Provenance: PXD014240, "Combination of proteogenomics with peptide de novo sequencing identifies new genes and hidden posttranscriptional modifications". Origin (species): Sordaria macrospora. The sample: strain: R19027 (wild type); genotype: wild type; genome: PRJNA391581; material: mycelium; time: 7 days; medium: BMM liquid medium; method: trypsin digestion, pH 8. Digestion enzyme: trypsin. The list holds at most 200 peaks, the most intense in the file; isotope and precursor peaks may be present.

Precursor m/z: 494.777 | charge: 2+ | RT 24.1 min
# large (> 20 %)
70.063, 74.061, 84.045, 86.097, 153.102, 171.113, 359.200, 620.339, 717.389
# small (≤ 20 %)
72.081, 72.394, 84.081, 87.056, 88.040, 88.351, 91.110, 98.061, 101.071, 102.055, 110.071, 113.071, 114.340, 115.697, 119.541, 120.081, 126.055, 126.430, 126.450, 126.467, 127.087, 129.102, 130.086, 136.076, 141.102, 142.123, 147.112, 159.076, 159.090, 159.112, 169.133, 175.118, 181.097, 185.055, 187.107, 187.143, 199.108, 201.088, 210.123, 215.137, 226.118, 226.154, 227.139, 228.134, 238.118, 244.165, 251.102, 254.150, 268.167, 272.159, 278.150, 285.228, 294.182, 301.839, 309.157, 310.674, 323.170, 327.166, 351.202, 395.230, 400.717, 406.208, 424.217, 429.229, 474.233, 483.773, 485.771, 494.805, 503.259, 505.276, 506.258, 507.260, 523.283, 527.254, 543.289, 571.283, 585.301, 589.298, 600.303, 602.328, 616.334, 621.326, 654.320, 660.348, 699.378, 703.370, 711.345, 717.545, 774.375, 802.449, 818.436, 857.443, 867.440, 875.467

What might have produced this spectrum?
1) LGTPPQTFK [99%]

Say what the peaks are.
147.11 y1
294.18 y2
395.23 y3
523.28 y4
620.34 y5
310.67 y5++
717.39 y6
359.20 y6++
818.44 y7
875.47 y8
171.11 b2
272.16 b3
129.10 y1-H2O
130.09 y1-NH3
505.28 y4-H2O
506.26 y4-NH3
602.33 y5-H2O
699.38 y6-H2O
400.72 y7-H2O++
857.44 y8-H2O
429.23 y8-H2O++
153.10 b2-H2O
254.15 b3-H2O
351.20 b4-H2O
244.17 a3
485.77 precursor-H2O++
159.08 internal GT
181.10 internal TP-H2O
199.11 internal TP
226.12 internal PQ
309.16 internal PQT-H2O
323.17 internal PPQ
327.17 internal PQT
424.22 internal TPPQ
474.23 internal PQTF
571.28 internal PPQTF
70.06 imm P
74.06 imm T
84.05 imm Q-NH3
84.08 imm K-NH3
86.10 imm L/I
101.07 imm Q
120.08 imm F
507.26 y4-NH3 isotope

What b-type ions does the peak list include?
b2 and b3.

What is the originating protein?
Peptidase A1 domain-containing protein (SMACR_03712, A0A8S8ZYK3), residues 91 to 99.